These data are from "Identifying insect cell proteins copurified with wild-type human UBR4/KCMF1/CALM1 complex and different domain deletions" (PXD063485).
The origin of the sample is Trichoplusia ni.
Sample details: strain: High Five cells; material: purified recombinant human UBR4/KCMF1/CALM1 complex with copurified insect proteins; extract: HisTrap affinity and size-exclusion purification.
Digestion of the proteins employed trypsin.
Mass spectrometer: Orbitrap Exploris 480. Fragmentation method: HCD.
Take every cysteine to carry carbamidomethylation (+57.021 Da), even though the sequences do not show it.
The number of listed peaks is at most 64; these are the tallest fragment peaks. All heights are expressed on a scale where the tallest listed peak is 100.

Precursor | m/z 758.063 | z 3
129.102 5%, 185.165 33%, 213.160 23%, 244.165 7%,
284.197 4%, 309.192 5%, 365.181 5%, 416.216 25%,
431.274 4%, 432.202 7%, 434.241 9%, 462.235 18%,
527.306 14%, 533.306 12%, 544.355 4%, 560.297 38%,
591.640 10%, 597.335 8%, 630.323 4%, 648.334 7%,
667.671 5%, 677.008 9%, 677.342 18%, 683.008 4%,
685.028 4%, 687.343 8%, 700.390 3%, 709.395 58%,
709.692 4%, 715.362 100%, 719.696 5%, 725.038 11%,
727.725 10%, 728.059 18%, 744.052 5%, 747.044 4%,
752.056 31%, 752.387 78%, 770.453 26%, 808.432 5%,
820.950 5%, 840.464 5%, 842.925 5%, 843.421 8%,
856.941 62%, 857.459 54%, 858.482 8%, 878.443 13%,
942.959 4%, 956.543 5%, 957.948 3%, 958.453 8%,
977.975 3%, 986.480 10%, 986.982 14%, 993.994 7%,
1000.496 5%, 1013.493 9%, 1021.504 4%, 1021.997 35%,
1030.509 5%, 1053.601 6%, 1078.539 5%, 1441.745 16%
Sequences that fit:
1) VLASEAGARVVCLDRDCRPK | 0.90
Modifications: only the fixed ones | Elemental formula: C93H162N32O30S2 | Matched intensity: 49% | Backbone bonds with an ion: 7 of 19 | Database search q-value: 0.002 | Source protein: Coatomer subunit alpha (LOC113495443, A0A7E5VNQ1) | Position in protein: 581-600 | Species: Trichoplusia ni
Matched peaks: {"y1-H2O": 129.102, "a2": 185.165, "b2": 213.160, "y2": 244.165, "b3": 284.197, "y6++": 416.216, "b11++": 527.306, "y4": 560.297, "y18+++": 687.343, "y19+++": 725.038, "p-H2O+++": 752.056, "p-NH3+++": 752.387, "y14-NH3++": 842.925, "y14-NH3++ isotope": 843.421, "b16++": 856.941, "y15-NH3++": 878.443, "y16-NH3++": 942.959, "y17-NH3++": 986.480, "y17-NH3++ isotope": 986.982, "y18-H2O++": 1021.504, "y18-NH3++": 1021.997, "y18++": 1030.509, "b11": 1053.601, "y19-NH3++": 1078.539, "b14": 1441.745}